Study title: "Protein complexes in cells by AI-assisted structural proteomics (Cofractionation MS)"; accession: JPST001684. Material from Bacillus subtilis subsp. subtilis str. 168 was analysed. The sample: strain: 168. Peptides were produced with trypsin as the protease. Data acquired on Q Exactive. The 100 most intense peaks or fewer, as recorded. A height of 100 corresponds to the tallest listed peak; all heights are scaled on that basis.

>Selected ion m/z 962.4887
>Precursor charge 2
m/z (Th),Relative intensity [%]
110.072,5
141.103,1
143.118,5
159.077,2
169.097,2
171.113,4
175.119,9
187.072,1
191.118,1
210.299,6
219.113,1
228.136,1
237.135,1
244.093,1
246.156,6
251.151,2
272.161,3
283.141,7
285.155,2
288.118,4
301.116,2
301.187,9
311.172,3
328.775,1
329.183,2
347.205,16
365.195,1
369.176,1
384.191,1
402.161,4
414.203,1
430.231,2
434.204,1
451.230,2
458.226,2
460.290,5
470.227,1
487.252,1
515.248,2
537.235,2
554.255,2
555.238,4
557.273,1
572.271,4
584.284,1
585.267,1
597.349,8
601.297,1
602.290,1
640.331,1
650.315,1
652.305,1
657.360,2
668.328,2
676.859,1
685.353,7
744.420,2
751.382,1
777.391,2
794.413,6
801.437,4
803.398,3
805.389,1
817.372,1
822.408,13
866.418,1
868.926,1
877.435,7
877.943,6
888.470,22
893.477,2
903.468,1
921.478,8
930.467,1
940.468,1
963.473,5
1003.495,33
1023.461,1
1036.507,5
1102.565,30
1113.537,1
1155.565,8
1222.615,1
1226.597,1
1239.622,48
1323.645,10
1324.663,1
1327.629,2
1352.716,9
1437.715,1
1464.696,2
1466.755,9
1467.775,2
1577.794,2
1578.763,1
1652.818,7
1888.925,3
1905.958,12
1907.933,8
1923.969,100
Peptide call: GITGENLHVDSGFHITAR
P(correct): 99%
Modifications: none; Formula: C83H130N26O27; Explained intensity: 81%; Backbone bonds with an ion: 16 of 17; Protein match: Enoyl-[acyl-carrier-protein] reductase [NADH] FabI (fabI, P54616); Precursor neutral mass: 1922.963 Da; Order taken from the database: G1-I2
Fragment matches: 110.072 imm(H); 143.118 a2; 159.077 int. TG; 171.113 b2; 175.119 y1; 187.072 int. GE; 228.136 int. NL; 237.135 int. HV; 244.093 int. EN; 246.156 y2; 251.151 int. LH; 272.161 b3; 288.118 int. TGE; 301.116 int. GEN; 301.187 a4; 311.172 b4-H2O; 329.183 b4; 347.205 y3; 365.195 int. NLH; 402.161 int. TGEN; 430.231 a5; 458.226 b5; 460.290 y4; 554.255 b6-H2O; 555.238 b6-NH3; 572.271 b6; 597.349 y5; 657.360 a7; 668.328 b7-NH3; 676.859 y12 2+; 685.353 b7; 744.420 y6; 794.413 a8; 801.437 y7; 805.389 b8-NH3; 822.408 b8; 866.418 b17-H2O 2+; 868.926 y16-NH3 2+; 877.435 y16 2+; 877.943 y16 2+ M+1; 888.470 y8; 903.468 b9-H2O; 921.478 b9; 1003.495 y9; 1036.507 b10; 1102.565 y10; 1222.615 y11-NH3; 1239.622 y11; 1327.629 b13; 1352.716 y12; 1464.696 b14; 1466.755 y13; 1577.794 b15; 1578.763 y14-NH3; 1652.818 y15; 1923.969 p